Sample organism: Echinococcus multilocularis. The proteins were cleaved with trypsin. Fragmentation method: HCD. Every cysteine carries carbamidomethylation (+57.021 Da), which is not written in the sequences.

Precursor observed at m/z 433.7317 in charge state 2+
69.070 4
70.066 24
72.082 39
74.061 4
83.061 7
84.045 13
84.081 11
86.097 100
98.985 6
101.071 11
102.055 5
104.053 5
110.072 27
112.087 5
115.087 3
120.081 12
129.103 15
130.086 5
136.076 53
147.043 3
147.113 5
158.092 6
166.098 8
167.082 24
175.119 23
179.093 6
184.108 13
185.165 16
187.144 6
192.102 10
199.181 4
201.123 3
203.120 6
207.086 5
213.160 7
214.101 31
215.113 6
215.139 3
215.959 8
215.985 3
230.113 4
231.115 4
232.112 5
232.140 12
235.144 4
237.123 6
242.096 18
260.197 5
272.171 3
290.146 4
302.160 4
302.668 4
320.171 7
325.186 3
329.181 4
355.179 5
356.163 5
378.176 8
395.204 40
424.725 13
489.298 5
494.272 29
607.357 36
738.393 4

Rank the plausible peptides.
{"QMLVYGR": "99%"}

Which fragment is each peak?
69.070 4 n/a
70.066 24 n/a
72.082 39 V immonium
74.061 4 n/a
83.061 7 n/a
84.045 13 Q-NH3 immonium
84.081 11 n/a
86.097 100 L/I immonium
98.985 6 n/a
101.071 11 a1
102.055 5 n/a
104.053 5 M immonium
110.072 27 n/a
112.087 5 R-NH3 immonium
115.087 3 n/a
120.081 12 n/a
129.103 15 n/a
130.086 5 n/a
136.076 53 Y immonium
147.043 3 n/a
147.113 5 n/a
158.092 6 y1-NH3
166.098 8 n/a
167.082 24 n/a
175.119 23 y1
179.093 6 n/a
184.108 13 n/a
185.165 16 int LV-CO
187.144 6 n/a
192.102 10 n/a
199.181 4 n/a
201.123 3 n/a
203.120 6 n/a
207.086 5 n/a
213.160 7 int LV
214.101 31 n/a
215.113 6 y2-NH3
215.139 3 n/a
215.959 8 n/a
215.985 3 n/a
230.113 4 n/a
231.115 4 n/a
232.112 5 a2
232.140 12 y2
235.144 4 n/a
237.123 6 n/a
242.096 18 b2-H2O
260.197 5 n/a
272.171 3 n/a
290.146 4 n/a
302.160 4 n/a
302.668 4 n/a
320.171 7 n/a
325.186 3 n/a
329.181 4 n/a
355.179 5 b3-H2O
356.163 5 b3-NH3
378.176 8 y3-NH3
395.204 40 y3
424.725 13 precursor-H2O++
489.298 5 n/a
494.272 29 y4
607.357 36 y5
738.393 4 y6

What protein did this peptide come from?
Mitochondrial-processing peptidase subunit beta (EmuJ_000113700, A0A087VZ00), residues 407 to 413.

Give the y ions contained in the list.
y1, y2, y3, y4, y5 and y6.

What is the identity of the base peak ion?
It is L/I immonium at m/z 86.097: the immonium ion of leucine or isoleucine.

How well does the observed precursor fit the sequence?
The theoretical m/z is 433.7313, which gives an error of +1.0 ppm.